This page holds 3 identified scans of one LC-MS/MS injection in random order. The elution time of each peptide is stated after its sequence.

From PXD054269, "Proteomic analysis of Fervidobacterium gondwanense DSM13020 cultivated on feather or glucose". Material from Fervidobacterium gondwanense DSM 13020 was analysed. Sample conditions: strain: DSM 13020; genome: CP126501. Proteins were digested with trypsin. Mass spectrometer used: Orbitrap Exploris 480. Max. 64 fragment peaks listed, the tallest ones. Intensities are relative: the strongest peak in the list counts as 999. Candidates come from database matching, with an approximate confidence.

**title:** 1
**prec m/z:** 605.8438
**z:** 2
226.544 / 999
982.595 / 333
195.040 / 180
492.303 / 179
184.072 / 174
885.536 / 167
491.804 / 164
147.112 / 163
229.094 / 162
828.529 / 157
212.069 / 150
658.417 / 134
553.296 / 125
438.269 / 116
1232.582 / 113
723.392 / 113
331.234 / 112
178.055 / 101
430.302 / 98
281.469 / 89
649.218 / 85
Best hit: NNPGGLLDVAIK
Confidence: 99%
Explained peaks: {"y1": 147.112, "y3": 331.234, "y4": 430.302, "y6": 658.417, "y8": 828.529, "y9": 885.536, "y10": 982.595, "y10^2": 491.804, "b2": 229.094, "b2-17": 212.069, "internal-PGGLL": 438.269, "internal-PGGLLD": 553.296, "y10^2 13C": 492.303}
RT (min): 65.3

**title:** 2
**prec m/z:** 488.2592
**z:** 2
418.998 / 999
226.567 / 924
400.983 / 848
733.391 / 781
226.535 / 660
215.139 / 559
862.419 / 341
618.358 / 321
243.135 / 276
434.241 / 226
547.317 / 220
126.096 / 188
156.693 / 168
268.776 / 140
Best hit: IEDALSATR
Confidence: 99%
Explained peaks: {"y4": 434.241, "y5": 547.317, "y6": 618.358, "y7": 733.391, "y8": 862.419, "b2": 243.135, "a2": 215.139}
RT (min): 28.2

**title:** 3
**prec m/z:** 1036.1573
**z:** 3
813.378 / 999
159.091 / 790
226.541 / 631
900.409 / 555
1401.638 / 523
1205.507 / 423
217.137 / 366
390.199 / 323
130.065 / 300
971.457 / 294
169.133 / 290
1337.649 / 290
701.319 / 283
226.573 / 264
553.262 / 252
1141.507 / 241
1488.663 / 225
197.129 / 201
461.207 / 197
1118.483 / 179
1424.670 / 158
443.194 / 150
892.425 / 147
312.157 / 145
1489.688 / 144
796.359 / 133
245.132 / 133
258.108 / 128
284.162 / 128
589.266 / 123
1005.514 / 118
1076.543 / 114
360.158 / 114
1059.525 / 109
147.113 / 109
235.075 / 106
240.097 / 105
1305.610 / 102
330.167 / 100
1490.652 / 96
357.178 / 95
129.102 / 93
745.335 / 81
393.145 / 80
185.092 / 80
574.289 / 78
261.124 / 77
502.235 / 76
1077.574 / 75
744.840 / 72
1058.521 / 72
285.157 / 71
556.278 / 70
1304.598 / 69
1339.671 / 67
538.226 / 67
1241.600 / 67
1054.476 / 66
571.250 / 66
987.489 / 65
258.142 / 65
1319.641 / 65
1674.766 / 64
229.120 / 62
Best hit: MIDTLFNGLAVEQWSPVSM(ox)ASPYYNEK
Confidence: 99%
Explained peaks: {"y1": 147.113, "y3": 390.199, "y4": 553.262, "y6": 813.378, "y7": 900.409, "y8": 971.457, "y9": 1118.483, "y10": 1205.507, "y12": 1401.638, "y12^2": 701.319, "y13": 1488.663, "y13^2": 744.840, "b2": 245.132, "b3": 360.158, "b4": 461.207, "b5": 574.289, "b8": 892.425, "b9": 1005.514, "b10": 1076.543, "y1-18": 129.102, "y2-18": 258.142, "y6-17": 796.359, "y13-64": 1424.670, "b4-18": 443.194, "b5-18": 556.278, "b9-18": 987.489, "b10-17": 1059.525, "a2": 217.137, "internal-PV-28": 169.133, "internal-SP": 185.092, "internal-PV": 197.129, "internal-ID": 229.120, "internal-SM(ox)": 235.075, "internal-EQ-18": 240.097, "internal-EQ": 258.108, "internal-PY": 261.124, "internal-SPV": 284.162, "internal-NGL": 285.157, "internal-IDT-18": 312.157, "internal-IDT": 330.167, "internal-VEQ": 357.178, "internal-SM(ox)AS": 393.145, "internal-PVSM(ox)A": 502.235, "internal-PVSM(ox)AS": 589.266, "immonium W": 159.091}
RT (min): 98.8